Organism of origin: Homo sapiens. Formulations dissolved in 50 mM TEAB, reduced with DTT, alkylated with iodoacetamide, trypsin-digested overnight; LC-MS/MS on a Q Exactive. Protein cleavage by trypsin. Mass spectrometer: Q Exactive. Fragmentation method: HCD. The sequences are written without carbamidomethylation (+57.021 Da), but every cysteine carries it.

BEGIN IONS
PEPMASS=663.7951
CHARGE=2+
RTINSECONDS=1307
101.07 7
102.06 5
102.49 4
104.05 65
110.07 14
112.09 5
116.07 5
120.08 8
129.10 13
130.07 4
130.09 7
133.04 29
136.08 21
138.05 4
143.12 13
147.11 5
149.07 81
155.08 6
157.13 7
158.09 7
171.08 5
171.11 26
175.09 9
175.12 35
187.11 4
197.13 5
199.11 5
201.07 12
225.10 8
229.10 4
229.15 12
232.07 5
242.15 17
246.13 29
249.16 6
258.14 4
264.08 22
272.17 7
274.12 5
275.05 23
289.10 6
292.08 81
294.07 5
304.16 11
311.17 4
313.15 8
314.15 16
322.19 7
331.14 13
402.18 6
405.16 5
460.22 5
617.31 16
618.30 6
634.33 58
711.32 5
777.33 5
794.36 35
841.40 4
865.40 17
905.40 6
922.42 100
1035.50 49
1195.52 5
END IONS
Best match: MCIGACPSQFR
Posterior probability: 0.99
Modified residues: only the fixed ones
Monoisotopic mass: 1325.5679 Da
Error: +5.8 ppm
Intensity explained: 68%
Bonds covered: 8 of 10
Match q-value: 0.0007
Source protein: Growth/differentiation factor 15 (GDF15, Q99988)
Location: 239-249
Specificity: one end was not made by the enzyme
Order not shown by the fragments: P7-Q9
Fragment annotation: {"101.07": "immonium Q", "104.05": "immonium M", "112.09": "immonium R-NH3", "120.08": "immonium F", "133.04": "immonium C(cam)", "143.12": "internal IG-CO", "158.09": "y1-NH3", "171.11": "internal IG", "175.12": "y1", "232.07": "internal AC", "242.15": "internal IGA", "246.13": "internal CI-CO", "264.08": "a2", "274.12": "internal CI", "289.10": "internal GAC", "292.08": "b2", "313.15": "internal PSQ", "322.19": "y2", "331.14": "internal CIG", "402.18": "internal CIGA", "405.16": "b3", "460.22": "internal PSQF", "617.31": "y5-NH3", "634.33": "y5", "777.33": "y6-NH3", "794.36": "y6", "865.40": "y7", "905.40": "y8-NH3", "922.42": "y8", "1035.50": "y9", "1195.52": "y10"}